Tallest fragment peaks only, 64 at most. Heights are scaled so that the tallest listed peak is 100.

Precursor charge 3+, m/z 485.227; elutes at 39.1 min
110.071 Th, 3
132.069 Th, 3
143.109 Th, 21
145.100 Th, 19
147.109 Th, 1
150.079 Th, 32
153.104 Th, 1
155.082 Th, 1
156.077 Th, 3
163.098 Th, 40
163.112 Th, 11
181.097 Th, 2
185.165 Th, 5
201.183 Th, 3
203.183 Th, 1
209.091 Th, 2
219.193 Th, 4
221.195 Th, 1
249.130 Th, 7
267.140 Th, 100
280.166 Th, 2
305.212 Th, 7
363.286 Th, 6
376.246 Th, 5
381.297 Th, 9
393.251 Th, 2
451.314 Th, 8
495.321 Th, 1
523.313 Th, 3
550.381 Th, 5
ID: (itraq8)-AFPM(ox)PGFDDH
Chance of being right: 0.90
Modified residues: an iTRAQ 8-plex tag on the N-terminus and oxidation on M4; Calculated mass: 1452.6651 Da; Intensity explained: 7%; Species: Capra hircus; Order not shown by the fragments: P3-D9
Peak assignments:
mz,ion
110.071,immonium H
156.077,y1
305.212,intact tag
376.246,b1
495.321,a2
523.313,b2

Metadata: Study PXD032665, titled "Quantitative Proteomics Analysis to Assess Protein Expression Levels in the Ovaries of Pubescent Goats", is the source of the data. The sample was obtained from Capra hircus. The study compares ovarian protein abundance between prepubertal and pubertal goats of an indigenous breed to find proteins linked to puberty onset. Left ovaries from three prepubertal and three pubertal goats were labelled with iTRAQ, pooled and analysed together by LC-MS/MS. Recorded for this sample: strain: Anhui white goat; material: ovary; itraq mix: prepubertal and pubertal ovaries. Proteins were digested with trypsin. Data were collected on Q Exactive HF.